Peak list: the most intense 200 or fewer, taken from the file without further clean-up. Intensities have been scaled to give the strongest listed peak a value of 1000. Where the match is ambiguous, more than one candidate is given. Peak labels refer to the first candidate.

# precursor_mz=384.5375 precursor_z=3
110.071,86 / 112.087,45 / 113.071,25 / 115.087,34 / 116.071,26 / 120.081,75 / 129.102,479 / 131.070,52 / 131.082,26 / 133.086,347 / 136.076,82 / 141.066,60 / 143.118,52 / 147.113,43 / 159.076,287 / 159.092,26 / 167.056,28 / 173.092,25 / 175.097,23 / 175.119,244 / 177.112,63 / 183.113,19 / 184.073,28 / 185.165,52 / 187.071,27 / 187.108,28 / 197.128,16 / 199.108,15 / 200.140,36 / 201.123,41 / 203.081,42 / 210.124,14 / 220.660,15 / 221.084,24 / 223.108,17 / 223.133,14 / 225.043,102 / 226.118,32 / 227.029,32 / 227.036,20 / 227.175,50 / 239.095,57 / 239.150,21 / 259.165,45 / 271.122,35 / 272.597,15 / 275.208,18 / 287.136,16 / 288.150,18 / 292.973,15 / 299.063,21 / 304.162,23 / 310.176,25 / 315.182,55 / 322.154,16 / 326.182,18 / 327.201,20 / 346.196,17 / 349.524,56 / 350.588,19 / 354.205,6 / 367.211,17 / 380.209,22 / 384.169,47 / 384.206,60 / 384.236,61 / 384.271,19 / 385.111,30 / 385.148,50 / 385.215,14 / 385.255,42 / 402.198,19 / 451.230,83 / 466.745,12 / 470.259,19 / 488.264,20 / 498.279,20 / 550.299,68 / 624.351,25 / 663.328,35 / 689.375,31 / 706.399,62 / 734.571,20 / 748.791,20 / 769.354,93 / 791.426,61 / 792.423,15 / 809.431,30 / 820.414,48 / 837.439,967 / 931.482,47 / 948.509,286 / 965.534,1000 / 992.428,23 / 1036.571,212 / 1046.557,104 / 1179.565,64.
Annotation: y7 965.534, y6 837.439, a2 159.076, y7-NH3 948.509, y1 175.119, y8 1036.571, y3 451.230, Imm-F 120.081, y4 550.299, y5 706.399, y6-NH3 820.414, Imm-R-NH3 112.087, internal AK 200.140, y3(2+) 226.118, y5-NH3 689.375, b2 187.071, y2 304.162, internal MR 288.150, y8(3+) 346.196, y2-NH3 287.136
Call: DAKMRVFER - 99%
Mods: none | Elemental formula: C49H82N16O14S | Calculated mass: 1150.5917 Da | Matched intensity: 51% | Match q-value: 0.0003

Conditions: The sample analysed here came from Homo sapiens. Recorded for this sample: material: lung tumor tissue; clinical group: non-small cell lung carcinoma; extract: MHC class I immunoprecipitation (W6/32), eluted peptides. The workflow contained no protease digestion step. Measurements were performed with orbitrap as the instrument.